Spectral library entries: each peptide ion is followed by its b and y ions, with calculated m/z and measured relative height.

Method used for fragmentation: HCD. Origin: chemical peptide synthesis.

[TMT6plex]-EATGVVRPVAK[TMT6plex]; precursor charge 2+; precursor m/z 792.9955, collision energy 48
359.213 92 b1
376.276 42 y1
430.250 54 b2
447.313 42 y2
531.298 36 b3
546.381 7 y3
588.319 100 b4
613.893 5 y10++
643.434 68 y4
687.387 79 b5
786.456 33 b6
799.535 3 y5
942.557 4 b7
1054.693 3 y8
1155.741 4 y9
1209.715 4 b10
1226.778 10 y10

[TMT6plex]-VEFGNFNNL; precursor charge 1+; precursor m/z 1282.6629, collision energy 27
329.239 52 b1
360.188 3 y3
458.281 100 b2
507.256 3 y4
605.350 77 b3
662.371 42 b4
678.321 2 y6
776.414 88 b5
825.389 12 y7
923.482 83 b6
954.432 15 y8
1037.525 68 b7
1151.568 75 b8

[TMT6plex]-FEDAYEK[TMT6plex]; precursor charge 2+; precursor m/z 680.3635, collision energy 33
376.276 49 y1
377.239 28 b1
505.318 21 y2
506.281 28 b2
621.308 100 b3
668.382 23 y3
692.345 24 b4
739.419 74 y4
854.446 18 y5
855.409 17 b5
983.488 16 y6
984.451 19 b6

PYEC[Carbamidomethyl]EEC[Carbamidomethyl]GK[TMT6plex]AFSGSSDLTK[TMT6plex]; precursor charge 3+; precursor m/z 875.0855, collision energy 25
261.123 34 b2
376.276 45 y1
390.166 52 b3
477.323 37 y2
550.197 30 b4
590.407 41 y3
691.800 80 b9++
705.434 24 y4
727.318 68 b10++
792.466 40 y5
800.852 76 b11++
808.282 28 b6
828.472 62 y12++
844.368 54 b12++
879.498 34 y6
908.487 100 y13++
916.395 23 b14++
936.520 61 y7
973.009 73 y14++
1017.425 54 b16++
1023.552 90 y8
1037.530 41 y15++
1073.967 22 b17++
1117.545 88 y16++
1170.620 59 y9
1182.067 83 y17++
1241.657 39 y10